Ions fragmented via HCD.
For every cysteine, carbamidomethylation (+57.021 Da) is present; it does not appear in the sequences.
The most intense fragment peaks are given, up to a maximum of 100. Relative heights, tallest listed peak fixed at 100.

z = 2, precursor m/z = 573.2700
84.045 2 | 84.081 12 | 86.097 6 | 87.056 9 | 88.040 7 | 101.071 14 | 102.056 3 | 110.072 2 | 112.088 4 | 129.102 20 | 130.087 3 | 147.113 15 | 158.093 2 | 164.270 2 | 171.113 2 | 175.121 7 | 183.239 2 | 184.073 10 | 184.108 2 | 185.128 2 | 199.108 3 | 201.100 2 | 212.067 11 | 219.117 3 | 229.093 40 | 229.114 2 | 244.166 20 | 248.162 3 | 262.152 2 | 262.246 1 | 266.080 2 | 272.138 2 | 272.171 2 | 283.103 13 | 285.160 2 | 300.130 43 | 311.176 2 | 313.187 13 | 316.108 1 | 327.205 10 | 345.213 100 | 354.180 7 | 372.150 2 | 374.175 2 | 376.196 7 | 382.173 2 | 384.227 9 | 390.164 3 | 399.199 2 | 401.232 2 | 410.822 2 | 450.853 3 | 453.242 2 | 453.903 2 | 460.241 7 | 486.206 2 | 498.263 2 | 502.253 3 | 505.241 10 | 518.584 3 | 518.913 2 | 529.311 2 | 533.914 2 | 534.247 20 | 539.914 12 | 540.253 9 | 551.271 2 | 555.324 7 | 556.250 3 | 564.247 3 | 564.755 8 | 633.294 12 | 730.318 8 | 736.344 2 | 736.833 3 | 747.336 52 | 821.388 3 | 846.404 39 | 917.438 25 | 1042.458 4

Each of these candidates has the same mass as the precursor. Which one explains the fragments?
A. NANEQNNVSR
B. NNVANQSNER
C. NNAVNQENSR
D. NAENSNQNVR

NNAVNQENSR, labeled C.

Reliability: 99%
Marked peaks:
m/z 84.045: imm(E-H2O)
m/z 87.056: a1
m/z 101.071: imm(Q)
m/z 102.056: imm(E)
m/z 112.088: imm(R-NH3)
m/z 158.093: y1-NH3
m/z 171.113: AV internal
m/z 175.121: y1
m/z 201.100: a2
m/z 212.067: b2-NH3
m/z 229.093: b2
m/z 262.152: y2
m/z 272.138: a3
m/z 283.103: b3-NH3
m/z 300.130: b3
m/z 372.150: NQE internal
m/z 374.175: y6 2+
m/z 376.196: y3
m/z 382.173: b4-NH3
m/z 399.199: b4
m/z 505.241: y4
m/z 564.755: parent-NH3 2+
m/z 633.294: y5
m/z 730.318: y6-NH3
m/z 747.336: y6
m/z 846.404: y7
m/z 917.438: y8